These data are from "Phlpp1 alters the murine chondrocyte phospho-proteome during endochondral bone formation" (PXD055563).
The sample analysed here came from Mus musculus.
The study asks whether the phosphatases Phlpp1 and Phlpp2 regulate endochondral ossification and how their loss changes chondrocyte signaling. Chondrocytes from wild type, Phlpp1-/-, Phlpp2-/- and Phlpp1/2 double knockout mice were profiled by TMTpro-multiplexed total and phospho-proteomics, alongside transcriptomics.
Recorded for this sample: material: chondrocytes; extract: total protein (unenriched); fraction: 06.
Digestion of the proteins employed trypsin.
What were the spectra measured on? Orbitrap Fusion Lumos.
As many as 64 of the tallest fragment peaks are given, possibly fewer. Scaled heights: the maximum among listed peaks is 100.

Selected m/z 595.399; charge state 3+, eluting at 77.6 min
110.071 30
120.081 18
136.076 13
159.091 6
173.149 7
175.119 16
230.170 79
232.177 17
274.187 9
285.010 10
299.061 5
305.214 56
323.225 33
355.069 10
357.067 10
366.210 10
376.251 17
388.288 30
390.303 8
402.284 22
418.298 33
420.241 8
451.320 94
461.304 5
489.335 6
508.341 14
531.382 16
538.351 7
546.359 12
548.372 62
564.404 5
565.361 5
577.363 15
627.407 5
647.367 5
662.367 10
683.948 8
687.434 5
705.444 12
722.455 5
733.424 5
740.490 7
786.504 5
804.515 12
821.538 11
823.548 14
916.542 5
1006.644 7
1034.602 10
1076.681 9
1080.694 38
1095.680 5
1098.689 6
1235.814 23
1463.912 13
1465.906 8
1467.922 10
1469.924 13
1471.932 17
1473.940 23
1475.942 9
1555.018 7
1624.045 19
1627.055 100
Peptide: [TMTpro]-LLSSVK[TMTpro]PK[TMTpro] (high, 99%)
Chemical formula: C64[13C]21H149N13[15N]6O20
Theoretical neutral mass: 1783.1753 Da
Cleavages seen: 6 of 7
Protein: Synergin gamma (Synrg, Q5SV85)
Protein positions: 150-157
Taxon: Mus musculus
Precursor neutral mass: 1783.175 Da
Fragment assignments:
110.071 30 unknown
120.081 18 unknown
136.076 13 unknown
159.091 6 unknown
173.149 7 unknown
175.119 16 unknown
230.170 79 unknown
232.177 17 unknown
274.187 9 unknown
285.010 10 unknown
299.061 5 unknown
305.214 56 intact tag
323.225 33 unknown
355.069 10 unknown
357.067 10 unknown
366.210 10 unknown
376.251 17 unknown
388.288 30 unknown
390.303 8 a1
402.284 22 unknown
418.298 33 b1
420.241 8 unknown
451.320 94 y1
461.304 5 unknown
489.335 6 unknown
508.341 14 unknown
531.382 16 b2
538.351 7 unknown
546.359 12 unknown
548.372 62 y2
564.404 5 unknown
565.361 5 unknown
577.363 15 unknown
627.407 5 y6++
647.367 5 unknown
662.367 10 unknown
683.948 8 y7++
687.434 5 b4-H2O
705.444 12 b4
722.455 5 unknown
733.424 5 unknown
740.490 7 unknown
786.504 5 b5-H2O
804.515 12 b5
821.538 11 unknown
823.548 14 unknown
916.542 5 unknown
1006.644 7 unknown
1034.602 10 unknown
1076.681 9 unknown
1080.694 38 unknown
1095.680 5 unknown
1098.689 6 unknown
1235.814 23 unknown
1463.912 13 unknown
1465.906 8 unknown
1467.922 10 unknown
1469.924 13 unknown
1471.932 17 unknown
1473.940 23 unknown
1475.942 9 unknown
1555.018 7 unknown
1624.045 19 unknown
1627.055 100 unknown